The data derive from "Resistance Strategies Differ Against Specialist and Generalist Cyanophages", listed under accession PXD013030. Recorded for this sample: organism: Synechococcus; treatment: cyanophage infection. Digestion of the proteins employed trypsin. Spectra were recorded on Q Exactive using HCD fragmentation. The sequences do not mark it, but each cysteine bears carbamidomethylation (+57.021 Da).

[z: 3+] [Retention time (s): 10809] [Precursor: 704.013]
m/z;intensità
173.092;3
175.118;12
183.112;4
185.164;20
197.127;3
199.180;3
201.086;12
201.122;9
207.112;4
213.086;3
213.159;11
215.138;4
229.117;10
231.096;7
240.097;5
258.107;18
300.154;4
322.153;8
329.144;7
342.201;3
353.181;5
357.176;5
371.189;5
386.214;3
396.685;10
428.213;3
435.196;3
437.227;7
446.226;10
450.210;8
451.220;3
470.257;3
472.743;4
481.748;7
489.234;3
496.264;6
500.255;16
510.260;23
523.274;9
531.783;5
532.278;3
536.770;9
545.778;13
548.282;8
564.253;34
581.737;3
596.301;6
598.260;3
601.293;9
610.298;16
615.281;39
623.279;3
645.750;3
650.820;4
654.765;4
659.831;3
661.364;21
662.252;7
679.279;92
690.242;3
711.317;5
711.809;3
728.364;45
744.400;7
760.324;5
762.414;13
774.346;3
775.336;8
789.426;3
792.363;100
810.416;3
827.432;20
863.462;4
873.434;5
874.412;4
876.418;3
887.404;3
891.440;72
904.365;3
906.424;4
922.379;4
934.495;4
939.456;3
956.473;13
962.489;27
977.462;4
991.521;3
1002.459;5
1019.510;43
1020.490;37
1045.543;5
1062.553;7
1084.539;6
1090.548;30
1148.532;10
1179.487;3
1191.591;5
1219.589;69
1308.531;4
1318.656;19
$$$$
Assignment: YRDILTEAGAEVLDNQM(ox)R (secure, 99%)
Modifications: oxidation on M17 | Molecular formula: C88H144N26O32S | Calculated monoisotopic mass: 2109.0161 Da | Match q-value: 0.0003
Fragment ions:
internal-EA-CO 173.092
y1 175.118
internal-VL-CO 185.164
internal-LT-H2O 197.127
internal-EA 201.086
internal-DI-CO 201.122
internal-TE-H2O 213.086
internal-VL 213.159
internal-LT 215.138
internal-DI 229.117
internal-TE 231.096
internal-EAG-H2O 240.097
internal-EAG 258.107
internal-AEV 300.154
y2 322.153
internal-EAGA 329.144
internal-DIL 342.201
internal-GAEV 357.176
y3-CH4SO 386.214
y6++ 396.685
b3 435.196
b7-H2O++ 437.227
b7++ 446.226
y3 450.210
b8-H2O++ 472.743
b8++ 481.748
y4-CH4SO 500.255
b9++ 510.260
b10-H2O++ 536.770
b10++ 545.778
b4 548.282
y4 564.253
b11-H2O++ 601.293
b11++ 610.298
y5-CH4SO 615.281
b12++ 659.831
b5 661.364
y5-NH3 662.252
y5 679.279
y6-CH4SO 728.364
b6-H2O 744.400
b6 762.414
y6-H2O 774.346
y6-NH3 775.336
y6 792.363
y7-CH4SO 827.432
b7-H2O 873.434
y7-NH3 874.412
a8 934.495
y8-CH4SO 956.473
b8 962.489
a9 991.521
y8-H2O 1002.459
b9 1019.510
a10 1062.553
y10-CH4SO 1084.539
b10 1090.548
y10 1148.532
a11 1191.591
b11 1219.589
b12 1318.656